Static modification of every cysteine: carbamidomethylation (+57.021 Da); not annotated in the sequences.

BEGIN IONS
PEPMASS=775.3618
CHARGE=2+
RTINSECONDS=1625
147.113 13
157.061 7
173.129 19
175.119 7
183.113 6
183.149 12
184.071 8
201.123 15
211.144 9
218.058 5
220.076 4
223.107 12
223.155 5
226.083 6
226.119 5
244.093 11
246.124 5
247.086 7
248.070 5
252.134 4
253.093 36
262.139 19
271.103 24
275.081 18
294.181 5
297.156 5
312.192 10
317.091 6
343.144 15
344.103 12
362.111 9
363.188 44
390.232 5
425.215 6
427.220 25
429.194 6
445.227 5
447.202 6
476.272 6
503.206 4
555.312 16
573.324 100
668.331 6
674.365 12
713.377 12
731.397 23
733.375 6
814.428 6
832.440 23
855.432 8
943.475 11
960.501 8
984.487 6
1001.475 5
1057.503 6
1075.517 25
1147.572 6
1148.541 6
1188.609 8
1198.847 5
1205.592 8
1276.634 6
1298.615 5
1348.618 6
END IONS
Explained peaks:
y5: 573.324
y3: 363.188
internal PLTD: 427.220
y10: 1075.517
y7: 731.397
y8: 832.440
internal SI-28: 173.129
y2: 262.139
b3: 275.081
y5-18: 555.312
internal SI: 201.123
y1: 147.113
y6: 674.365
internal PL-28: 183.149
b4-18: 344.103
y7-18: 713.377
internal DQ: 244.093
y9-17: 943.475
internal TPL: 312.192
internal PL: 211.144
b4: 362.111
y9: 960.501
y11: 1188.609
a3: 247.086
y8-18: 814.428
y4: 476.272
internal SI-18: 183.113
y10-18: 1057.503
internal CS: 248.070
internal TPL-18: 294.181
internal GC: 218.058
internal CS-28: 220.076
Peptide call: GGCSIDQTGTPLTDK
Conf.: almost certain
Modified residues: only the fixed ones | Molecular formula: C62H104N18O26S | Calculated mass: 1548.7090 Da | Mass error: +0.0 ppm | Intensity explained: 67% | Bonds covered: 12 of 14 | Organism: Madurella mycetomatis | Peptide ends: one end was not made by the enzyme | Residues the ladder does not order: G1-C3

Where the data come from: Origin (species): Madurella mycetomatis. Conditions of this sample: strain: MM55; material: mycelia; treatment: iron limitation; time: 7 days; medium: iron-deplete yeast nitrogen base with glucose and glutamine, pH 6.5; extract: SDS lysate, FASP tryptic digest. Cleavage enzyme: trypsin. How were the spectra acquired? On Q Exactive, using HCD.